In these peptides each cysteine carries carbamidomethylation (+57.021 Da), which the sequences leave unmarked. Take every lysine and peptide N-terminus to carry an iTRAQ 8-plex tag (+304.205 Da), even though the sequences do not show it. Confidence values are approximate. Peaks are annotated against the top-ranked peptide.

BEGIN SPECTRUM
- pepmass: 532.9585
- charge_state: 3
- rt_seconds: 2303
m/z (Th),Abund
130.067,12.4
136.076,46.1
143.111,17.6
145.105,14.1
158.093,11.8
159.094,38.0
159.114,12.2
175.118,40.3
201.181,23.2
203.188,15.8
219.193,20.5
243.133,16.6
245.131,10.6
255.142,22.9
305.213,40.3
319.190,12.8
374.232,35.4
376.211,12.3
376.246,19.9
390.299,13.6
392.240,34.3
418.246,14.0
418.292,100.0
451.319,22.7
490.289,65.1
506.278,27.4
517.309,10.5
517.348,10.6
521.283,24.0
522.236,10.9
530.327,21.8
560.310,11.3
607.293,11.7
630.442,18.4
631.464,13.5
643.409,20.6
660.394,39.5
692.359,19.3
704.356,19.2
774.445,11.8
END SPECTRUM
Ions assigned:
| m/z | ion |
|---|---|
| 175.118 | y1 +R |
| 530.327 | y4 +ELL |
| 643.409 | y5 +L |
| 774.445 | y6 +M |
| 392.240 | b1 +S |
| 521.283 | b2 +E |
| 158.093 | y1-NH3 |
| 305.213 | cleaved tag |
Shortlist:
  SEQSSMLELLR 99%
Calculated monoisotopic mass: 1595.8496 Da
Cleavages seen: 6 of 10
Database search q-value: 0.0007
Organism: Felis catus
Order taken from the database: Q3-S5, E8-L10

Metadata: Sample: Felis catus. Sample conditions: time: 7 days post-infection. Protein cleavage by trypsin. Measurements were performed with TripleTOF 5600 as the instrument.